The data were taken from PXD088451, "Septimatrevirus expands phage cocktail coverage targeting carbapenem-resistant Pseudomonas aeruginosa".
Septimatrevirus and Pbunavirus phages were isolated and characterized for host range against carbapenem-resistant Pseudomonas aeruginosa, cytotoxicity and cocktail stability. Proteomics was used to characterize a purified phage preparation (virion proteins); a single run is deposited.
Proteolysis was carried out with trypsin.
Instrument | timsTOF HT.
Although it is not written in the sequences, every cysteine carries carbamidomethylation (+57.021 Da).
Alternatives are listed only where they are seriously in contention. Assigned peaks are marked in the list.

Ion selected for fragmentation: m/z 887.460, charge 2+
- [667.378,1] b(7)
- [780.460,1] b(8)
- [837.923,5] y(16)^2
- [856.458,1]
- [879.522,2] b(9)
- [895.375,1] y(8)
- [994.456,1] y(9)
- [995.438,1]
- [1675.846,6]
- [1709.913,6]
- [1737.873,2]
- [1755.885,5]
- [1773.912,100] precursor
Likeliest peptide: VPQGTALIVNDM(ox)SSTPK (90%)
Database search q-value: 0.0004; Neutral mass: 1772.905 Da; Residues the ladder does not order: P2-L7, N10-K17